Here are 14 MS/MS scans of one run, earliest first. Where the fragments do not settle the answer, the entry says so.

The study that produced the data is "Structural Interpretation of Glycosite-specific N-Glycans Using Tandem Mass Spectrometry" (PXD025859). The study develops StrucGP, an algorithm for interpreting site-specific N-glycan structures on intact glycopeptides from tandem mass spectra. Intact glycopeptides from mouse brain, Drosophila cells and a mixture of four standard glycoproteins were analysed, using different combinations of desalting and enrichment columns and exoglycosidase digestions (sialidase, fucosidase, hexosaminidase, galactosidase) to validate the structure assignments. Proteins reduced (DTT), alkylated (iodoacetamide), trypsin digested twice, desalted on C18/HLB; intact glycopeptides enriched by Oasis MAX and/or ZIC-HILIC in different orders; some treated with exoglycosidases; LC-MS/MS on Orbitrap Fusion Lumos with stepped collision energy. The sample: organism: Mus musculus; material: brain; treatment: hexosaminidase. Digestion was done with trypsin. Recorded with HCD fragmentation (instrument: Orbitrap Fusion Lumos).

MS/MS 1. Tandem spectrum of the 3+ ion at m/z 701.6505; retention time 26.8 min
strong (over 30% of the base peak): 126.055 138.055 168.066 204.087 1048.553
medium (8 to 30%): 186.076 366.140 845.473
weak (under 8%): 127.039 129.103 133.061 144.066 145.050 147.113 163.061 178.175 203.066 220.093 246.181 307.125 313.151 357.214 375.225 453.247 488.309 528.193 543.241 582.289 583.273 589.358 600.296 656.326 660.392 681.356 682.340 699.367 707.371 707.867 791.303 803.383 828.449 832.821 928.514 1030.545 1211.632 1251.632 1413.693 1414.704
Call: AN(HexNAc3Hex4)ATIEVK (high)
Mass error: +7.0 ppm
Marked peaks:
  147.11 y1+
  246.18 y2+
  375.23 y3+
  488.31 y4+
  589.36 y5+
  660.39 y6+
  600.30 b6+
  699.37 b7+
  129.10 y1-H2O+
  357.21 y3-H2O+
  453.25 b5-H2O+
  582.29 b6-H2O+
  583.27 b6-NH3+
  681.36 b7-H2O+
  682.34 b7-NH3+
  138.06 HexNAc fragment oxonium
  144.07 HexNAc fragment oxonium
  168.07 HexNAc-2H2O oxonium
  186.08 HexNAc-H2O oxonium
  204.09 HexNAc oxonium
  366.14 HexHexNAc oxonium
  528.19 Hex2HexNAc oxonium
  845.47 Y0+
  1048.55 Y1+
  1251.63 Y2+
  1413.69 Y3+
  1414.70 Y3+ M+1

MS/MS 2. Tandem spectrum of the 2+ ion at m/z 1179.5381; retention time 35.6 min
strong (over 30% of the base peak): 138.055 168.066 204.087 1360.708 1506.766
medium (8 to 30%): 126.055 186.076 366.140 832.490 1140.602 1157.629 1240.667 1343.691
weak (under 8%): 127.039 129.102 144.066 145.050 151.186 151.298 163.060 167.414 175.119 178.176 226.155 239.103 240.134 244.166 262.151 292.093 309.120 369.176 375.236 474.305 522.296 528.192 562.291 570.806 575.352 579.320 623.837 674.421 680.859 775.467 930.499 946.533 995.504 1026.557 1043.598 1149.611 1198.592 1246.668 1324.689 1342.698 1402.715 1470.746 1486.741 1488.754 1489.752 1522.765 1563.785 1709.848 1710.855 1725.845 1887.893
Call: NPN(HexNAc2Hex4Fuc1)GTVTVISR (high)
Mass error: +5.8 ppm
Marked peaks:
  175.12 y1+
  262.15 y2+
  375.24 y3+
  474.31 y4+
  575.35 y5+
  674.42 y6+
  775.47 y7+
  832.49 y8+
  946.53 y9+
  522.30 y10++
  1026.56 y10-NH3+
  309.12 b3-NH3+
  138.06 HexNAc fragment oxonium
  144.07 HexNAc fragment oxonium
  168.07 HexNAc-2H2O oxonium
  186.08 HexNAc-H2O oxonium
  204.09 HexNAc oxonium
  366.14 HexHexNAc oxonium
  528.19 Hex2HexNAc oxonium
  579.32 Y0++
  680.86 Y1++
  1157.63 Y0+
  1360.71 Y1+
  1506.77 Y1+Fuc+
  1563.79 Y2+
  1709.85 Y2+Fuc+
  1725.85 Y3+
  1887.89 Y4+
  1710.86 Y2+Fuc+ M+1

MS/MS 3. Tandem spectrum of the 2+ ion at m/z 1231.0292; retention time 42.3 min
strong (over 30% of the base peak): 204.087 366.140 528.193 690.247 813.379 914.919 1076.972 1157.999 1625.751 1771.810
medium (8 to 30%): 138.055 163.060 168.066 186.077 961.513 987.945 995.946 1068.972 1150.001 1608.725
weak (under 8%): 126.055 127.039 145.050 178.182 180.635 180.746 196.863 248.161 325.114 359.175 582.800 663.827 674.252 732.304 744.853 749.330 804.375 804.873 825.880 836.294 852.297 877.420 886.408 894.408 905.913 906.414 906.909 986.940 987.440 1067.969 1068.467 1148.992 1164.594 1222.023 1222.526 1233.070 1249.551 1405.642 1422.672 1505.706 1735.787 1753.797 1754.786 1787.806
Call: QMVENFSPNQTK + an N-glycan of composition HexNAc2Hex3Fuc1 (+1038.375 Da) (site open) (high)
Marked peaks:
  248.16 y2+
  359.18 b3+
  749.33 b6+
  804.38 y7-NH3+
  732.30 b6-NH3+
  138.06 HexNAc fragment oxonium
  168.07 HexNAc-2H2O oxonium
  186.08 HexNAc-H2O oxonium
  204.09 HexNAc oxonium
  366.14 HexHexNAc oxonium
  528.19 Hex2HexNAc oxonium
  813.38 Y1++
  886.41 Y1+Fuc++
  914.92 Y2++
  987.95 Y2+Fuc++
  995.95 Y3++
  1076.97 Y4++
  1158.00 Y5++
  1422.67 Y0+
  1625.75 Y1+
  1771.81 Y1+Fuc+

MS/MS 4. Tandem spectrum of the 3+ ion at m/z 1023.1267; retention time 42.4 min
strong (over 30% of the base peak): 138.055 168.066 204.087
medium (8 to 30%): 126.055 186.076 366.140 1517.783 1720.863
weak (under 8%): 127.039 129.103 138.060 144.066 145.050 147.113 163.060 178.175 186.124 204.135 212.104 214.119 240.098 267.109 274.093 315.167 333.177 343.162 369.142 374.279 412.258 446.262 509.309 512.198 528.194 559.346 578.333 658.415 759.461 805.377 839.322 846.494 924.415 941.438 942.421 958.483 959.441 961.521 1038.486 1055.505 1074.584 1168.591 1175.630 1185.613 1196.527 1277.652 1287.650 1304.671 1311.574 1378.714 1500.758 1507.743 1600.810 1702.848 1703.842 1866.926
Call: NVETNNSTVLIEGK carrying about 1550 Da of N-glycan of unsettled composition (high)
Marked peaks:
  147.11 y1+
  204.14 y2+
  333.18 y3+
  446.26 y4+
  559.35 y5+
  658.42 y6+
  759.46 y7+
  846.49 y8+
  1074.58 y10+
  1175.63 y11+
  1304.67 y12+
  214.12 b2+
  343.16 b3+
  959.44 b9+
  1185.61 b11+
  129.10 y1-H2O+
  1287.65 y12-NH3+
  941.44 b9-H2O+
  942.42 b9-NH3+
  1055.51 b10-NH3+
  1168.59 b11-NH3+
  186.12 a2+
  315.17 a3+
  138.06 HexNAc fragment oxonium
  144.07 HexNAc fragment oxonium
  168.07 HexNAc-2H2O oxonium
  186.08 HexNAc-H2O oxonium
  204.09 HexNAc oxonium
  366.14 HexHexNAc oxonium
  512.20 HexHexNAcFuc oxonium
  528.19 Hex2HexNAc oxonium
  1517.78 Y0+
  1720.86 Y1+
  1866.93 Y1+Fuc+

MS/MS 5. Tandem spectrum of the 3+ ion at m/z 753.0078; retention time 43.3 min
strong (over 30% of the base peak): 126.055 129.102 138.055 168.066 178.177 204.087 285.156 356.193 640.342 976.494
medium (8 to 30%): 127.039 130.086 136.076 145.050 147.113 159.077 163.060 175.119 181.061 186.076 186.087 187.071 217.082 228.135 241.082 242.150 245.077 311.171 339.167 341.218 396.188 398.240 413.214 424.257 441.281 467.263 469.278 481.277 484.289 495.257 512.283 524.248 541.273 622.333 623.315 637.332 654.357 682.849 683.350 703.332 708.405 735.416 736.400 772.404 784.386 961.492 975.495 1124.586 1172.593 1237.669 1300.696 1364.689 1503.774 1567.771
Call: TN(HexNAc2Hex3)YTLHVIEM(ox)K (high)
Mass error: +1.7 ppm
Marked peaks:
  147.11 y1+
  772.40 y6+
  129.10 y1-H2O+
  130.09 y1-NH3+
  708.41 y6-CH4SO+
  623.32 y10-H2O++
  138.06 HexNAc fragment oxonium
  168.07 HexNAc-2H2O oxonium
  186.08 HexNAc-H2O oxonium
  204.09 HexNAc oxonium
  682.85 Y0++
  784.39 Y1++
  1364.69 Y0+
  1567.77 Y1+
  136.08 Y immonium
  683.35 Y0++ M+1

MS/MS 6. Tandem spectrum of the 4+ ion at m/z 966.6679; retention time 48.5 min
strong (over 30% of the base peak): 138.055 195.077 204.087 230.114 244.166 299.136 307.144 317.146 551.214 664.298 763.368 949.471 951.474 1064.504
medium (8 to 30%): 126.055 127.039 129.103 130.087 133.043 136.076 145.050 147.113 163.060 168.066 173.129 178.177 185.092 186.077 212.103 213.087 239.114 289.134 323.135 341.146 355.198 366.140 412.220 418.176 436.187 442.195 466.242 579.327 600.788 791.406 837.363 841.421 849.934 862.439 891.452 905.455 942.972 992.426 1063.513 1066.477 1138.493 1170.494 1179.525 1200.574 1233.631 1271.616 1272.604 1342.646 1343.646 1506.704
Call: THNLTNLNPDLQYR carrying about 2165 Da of N-glycan of unsettled composition (high)
Marked peaks:
  579.33 y4+
  791.41 y6+
  905.46 y7+
  239.11 b2+
  466.24 b4+
  1233.63 b11+
  138.06 HexNAc fragment oxonium
  168.07 HexNAc-2H2O oxonium
  186.08 HexNAc-H2O oxonium
  204.09 HexNAc oxonium
  366.14 HexHexNAc oxonium
  849.93 Y0++
  951.47 Y1++
  136.08 Y immonium

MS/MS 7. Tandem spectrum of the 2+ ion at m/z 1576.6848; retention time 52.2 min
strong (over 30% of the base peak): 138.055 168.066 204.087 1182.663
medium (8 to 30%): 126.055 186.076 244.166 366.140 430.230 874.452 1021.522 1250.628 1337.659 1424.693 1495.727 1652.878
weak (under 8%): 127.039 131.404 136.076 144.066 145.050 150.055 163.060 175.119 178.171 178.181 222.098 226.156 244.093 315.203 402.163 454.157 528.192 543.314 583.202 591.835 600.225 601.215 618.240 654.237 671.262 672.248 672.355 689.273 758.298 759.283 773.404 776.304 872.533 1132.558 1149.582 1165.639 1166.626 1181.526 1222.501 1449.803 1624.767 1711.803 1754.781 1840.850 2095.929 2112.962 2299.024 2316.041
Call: GTNESEASSTQFTTEIDAPK, glycosylated (about 1038 Da of glycan, composition uncertain), taking the precursor as the M+1 isotope peak (high)
Marked peaks:
  244.17 y2+
  315.20 y3+
  430.23 y4+
  543.31 y5+
  672.36 y6+
  773.40 y7+
  874.45 y8+
  1021.52 y9+
  1149.58 y10+
  1250.63 y11+
  1337.66 y12+
  1424.69 y13+
  1495.73 y14+
  1624.77 y15+
  1711.80 y16+
  1840.85 y17+
  402.16 b4+
  618.24 b6+
  689.27 b7+
  776.30 b8+
  226.16 y2-H2O+
  1132.56 y10-NH3+
  600.23 b6-H2O+
  601.22 b6-NH3+
  671.26 b7-H2O+
  672.25 b7-NH3+
  758.30 b8-H2O+
  759.28 b8-NH3+
  138.06 HexNAc fragment oxonium
  144.07 HexNAc fragment oxonium
  168.07 HexNAc-2H2O oxonium
  186.08 HexNAc-H2O oxonium
  204.09 HexNAc oxonium
  366.14 HexHexNAc oxonium
  528.19 Hex2HexNAc oxonium
  2112.96 Y0+
  2316.04 Y1+
  244.09 int(NE)

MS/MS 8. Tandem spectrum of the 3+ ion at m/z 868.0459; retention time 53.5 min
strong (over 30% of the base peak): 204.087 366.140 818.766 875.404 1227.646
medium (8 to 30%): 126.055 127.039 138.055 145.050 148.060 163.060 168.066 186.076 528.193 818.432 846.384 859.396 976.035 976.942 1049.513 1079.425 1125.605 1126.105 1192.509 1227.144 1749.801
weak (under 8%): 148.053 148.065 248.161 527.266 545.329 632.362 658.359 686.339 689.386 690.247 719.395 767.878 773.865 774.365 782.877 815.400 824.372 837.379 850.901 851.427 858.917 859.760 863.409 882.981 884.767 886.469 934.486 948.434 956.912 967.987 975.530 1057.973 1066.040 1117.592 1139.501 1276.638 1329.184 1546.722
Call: GNYSC(cam)FVSSPSITK plus an N-glycan near 1054 Da; its composition is open, taking the precursor as the M+1 isotope peak (high)
Marked peaks:
  248.16 y2+
  545.33 y5+
  632.36 y6+
  719.40 y7+
  138.06 HexNAc fragment oxonium
  168.07 HexNAc-2H2O oxonium
  186.08 HexNAc-H2O oxonium
  204.09 HexNAc oxonium
  366.14 HexHexNAc oxonium
  528.19 Hex2HexNAc oxonium
  773.87 Y0++
  875.40 Y1++
  976.94 Y2++
  1057.97 Y3++
  1546.72 Y0+
  1749.80 Y1+
  774.37 Y0++ M+1

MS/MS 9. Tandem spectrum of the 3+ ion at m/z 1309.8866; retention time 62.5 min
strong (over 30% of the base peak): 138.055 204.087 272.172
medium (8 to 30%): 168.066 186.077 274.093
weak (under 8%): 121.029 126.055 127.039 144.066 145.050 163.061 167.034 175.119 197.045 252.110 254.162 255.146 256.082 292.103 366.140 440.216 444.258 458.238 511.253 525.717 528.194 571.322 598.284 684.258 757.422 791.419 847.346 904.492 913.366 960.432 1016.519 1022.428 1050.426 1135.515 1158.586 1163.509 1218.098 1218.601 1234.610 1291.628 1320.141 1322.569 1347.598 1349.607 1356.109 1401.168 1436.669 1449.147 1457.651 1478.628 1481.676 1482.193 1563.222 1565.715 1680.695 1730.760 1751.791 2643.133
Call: HNNDTQHIWESDSNEFSVIADPR plus an N-glycan near 1216 Da; its composition is open (high)
Marked peaks:
  175.12 y1+
  272.17 y2+
  458.24 y4+
  571.32 y5+
  757.42 y7+
  904.49 y8+
  1234.61 y11+
  1436.67 y13+
  1565.72 y14+
  1751.79 y15+
  252.11 b2+
  847.35 b7+
  960.43 b8+
  254.16 y2-H2O+
  255.15 y2-NH3+
  138.06 HexNAc fragment oxonium
  144.07 HexNAc fragment oxonium
  168.07 HexNAc-2H2O oxonium
  186.08 HexNAc-H2O oxonium
  204.09 HexNAc oxonium
  366.14 HexHexNAc oxonium
  528.19 Hex2HexNAc oxonium
  1356.11 Y0++
  1457.65 Y1++

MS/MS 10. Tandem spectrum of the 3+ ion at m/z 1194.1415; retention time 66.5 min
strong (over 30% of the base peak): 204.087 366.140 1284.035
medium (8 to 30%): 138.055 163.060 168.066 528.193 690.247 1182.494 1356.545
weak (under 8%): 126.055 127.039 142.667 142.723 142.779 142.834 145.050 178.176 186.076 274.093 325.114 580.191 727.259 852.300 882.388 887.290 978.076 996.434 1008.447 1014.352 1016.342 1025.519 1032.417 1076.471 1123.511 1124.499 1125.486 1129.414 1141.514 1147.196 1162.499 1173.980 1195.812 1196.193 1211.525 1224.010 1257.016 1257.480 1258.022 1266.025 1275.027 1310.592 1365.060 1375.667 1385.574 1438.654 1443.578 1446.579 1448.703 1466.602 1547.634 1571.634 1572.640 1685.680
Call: DEGDYFC(cam)ELQVSGANPM(ox)SSN(HexNAc2Hex5)K (high)
Mass error: +3.2 ppm
Marked peaks:
  1008.45 y10+
  580.19 b5+
  727.26 b6+
  887.29 b7+
  1016.34 b8+
  1129.41 b9+
  1257.48 b10+
  1356.55 b11+
  1443.58 b12+
  1571.63 b14+
  1685.68 b15+
  138.06 HexNAc fragment oxonium
  168.07 HexNAc-2H2O oxonium
  186.08 HexNAc-H2O oxonium
  204.09 HexNAc oxonium
  366.14 HexHexNAc oxonium
  528.19 Hex2HexNAc oxonium
  978.08 Y3+++
  1182.49 Y0++
  1284.04 Y1++
  1385.57 Y2++
  1466.60 Y3++
  1547.63 Y4++
  1572.64 b14+ M+1

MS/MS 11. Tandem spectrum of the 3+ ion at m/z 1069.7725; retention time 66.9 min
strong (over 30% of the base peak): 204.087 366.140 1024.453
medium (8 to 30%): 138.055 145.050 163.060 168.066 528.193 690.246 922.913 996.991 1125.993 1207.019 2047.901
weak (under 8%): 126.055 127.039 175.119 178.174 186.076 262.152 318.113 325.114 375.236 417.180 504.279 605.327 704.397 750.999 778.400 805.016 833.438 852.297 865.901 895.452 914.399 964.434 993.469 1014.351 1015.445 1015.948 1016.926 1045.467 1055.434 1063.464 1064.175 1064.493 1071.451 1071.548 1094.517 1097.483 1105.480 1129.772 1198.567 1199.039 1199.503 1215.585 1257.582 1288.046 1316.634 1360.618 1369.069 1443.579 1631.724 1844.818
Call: DAMVGN(HexNAc2Hex5Fuc1)YTC(cam)EVTELSR (high)
Mass error: +2.1 ppm
Marked peaks:
  175.12 y1+
  262.15 y2+
  375.24 y3+
  504.28 y4+
  605.33 y5+
  704.40 y6+
  833.44 y7+
  993.47 y8+
  1094.52 y9+
  1257.58 y10+
  318.11 b3+
  417.18 b4+
  138.06 HexNAc fragment oxonium
  168.07 HexNAc-2H2O oxonium
  186.08 HexNAc-H2O oxonium
  204.09 HexNAc oxonium
  366.14 HexHexNAc oxonium
  528.19 Hex2HexNAc oxonium
  751.00 Y2+++
  805.02 Y3+++
  922.91 Y0++
  1024.45 Y1++
  1097.48 Y1+Fuc++
  1125.99 Y2++
  1207.02 Y3++
  1288.05 Y4++
  1369.07 Y5++
  1844.82 Y0+
  2047.90 Y1+

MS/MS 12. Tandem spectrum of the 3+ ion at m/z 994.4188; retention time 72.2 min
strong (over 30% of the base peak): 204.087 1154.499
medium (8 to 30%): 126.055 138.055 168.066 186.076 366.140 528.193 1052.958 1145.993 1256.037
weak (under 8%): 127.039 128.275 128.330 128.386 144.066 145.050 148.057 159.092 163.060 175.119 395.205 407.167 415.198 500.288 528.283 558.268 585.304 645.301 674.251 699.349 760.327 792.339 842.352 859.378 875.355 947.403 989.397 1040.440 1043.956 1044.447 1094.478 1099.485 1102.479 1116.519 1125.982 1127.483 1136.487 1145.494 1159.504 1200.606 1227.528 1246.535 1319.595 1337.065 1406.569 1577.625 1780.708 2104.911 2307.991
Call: LDWLGN(HexNAc2Hex2Fuc1)C(cam)SGLNDDSYGYR (high)
Mass error: +5.6 ppm
Marked peaks:
  175.12 y1+
  395.21 y3+
  558.27 y4+
  645.30 y5+
  760.33 y6+
  875.36 y7+
  989.40 y8+
  1102.48 y9+
  1159.50 y10+
  1246.54 y11+
  1406.57 y12+
  1577.63 y14+
  415.20 b3+
  528.28 b4+
  585.30 b5+
  699.35 b6+
  859.38 b7+
  1116.52 b10+
  842.35 b7-NH3+
  1099.49 b10-NH3+
  500.29 a4+
  138.06 HexNAc fragment oxonium
  144.07 HexNAc fragment oxonium
  168.07 HexNAc-2H2O oxonium
  186.08 HexNAc-H2O oxonium
  204.09 HexNAc oxonium
  366.14 HexHexNAc oxonium
  528.19 Hex2HexNAc oxonium
  1052.96 Y0++
  1154.50 Y1++
  1227.53 Y1+Fuc++
  1256.04 Y2++
  1337.07 Y3++
  2104.91 Y0+
  2307.99 Y1+
  159.09 W immonium

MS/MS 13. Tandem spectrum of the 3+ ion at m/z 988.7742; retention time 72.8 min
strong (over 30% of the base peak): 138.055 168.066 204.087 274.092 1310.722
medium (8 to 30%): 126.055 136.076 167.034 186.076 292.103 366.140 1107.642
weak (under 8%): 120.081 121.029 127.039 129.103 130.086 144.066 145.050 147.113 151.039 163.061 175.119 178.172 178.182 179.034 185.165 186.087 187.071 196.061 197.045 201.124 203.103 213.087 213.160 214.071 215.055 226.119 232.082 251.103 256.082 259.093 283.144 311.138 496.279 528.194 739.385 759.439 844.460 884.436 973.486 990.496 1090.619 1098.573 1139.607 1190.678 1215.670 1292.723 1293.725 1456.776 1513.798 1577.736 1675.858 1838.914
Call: VLTLAN(HexNAc3Hex5Fuc1NeuAc1)FTTK (high)
Mass error: +3.9 ppm
Marked peaks:
  147.11 y1+
  496.28 y4+
  213.16 b2+
  759.44 b7+
  129.10 y1-H2O+
  130.09 y1-NH3+
  185.17 a2+
  138.06 HexNAc fragment oxonium
  144.07 HexNAc fragment oxonium
  168.07 HexNAc-2H2O oxonium
  186.08 HexNAc-H2O oxonium
  204.09 HexNAc oxonium
  274.09 NeuAc-H2O oxonium
  292.10 NeuAc oxonium
  366.14 HexHexNAc oxonium
  528.19 Hex2HexNAc oxonium
  1107.64 Y0+
  1310.72 Y1+
  1456.78 Y1+Fuc+
  1513.80 Y2+
  1675.86 Y3+
  186.09 int(AN)
  203.10 int(TT)
  120.08 F immonium

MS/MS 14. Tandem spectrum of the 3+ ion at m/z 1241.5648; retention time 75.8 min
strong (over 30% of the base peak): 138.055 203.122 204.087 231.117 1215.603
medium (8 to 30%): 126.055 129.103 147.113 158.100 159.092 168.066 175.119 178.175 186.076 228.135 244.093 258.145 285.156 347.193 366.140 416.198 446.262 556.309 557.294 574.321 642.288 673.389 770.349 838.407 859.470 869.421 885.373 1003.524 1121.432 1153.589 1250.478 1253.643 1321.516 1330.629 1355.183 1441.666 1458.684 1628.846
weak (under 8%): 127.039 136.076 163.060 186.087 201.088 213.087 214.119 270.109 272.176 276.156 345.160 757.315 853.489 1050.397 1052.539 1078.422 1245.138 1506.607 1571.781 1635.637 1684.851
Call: no confident match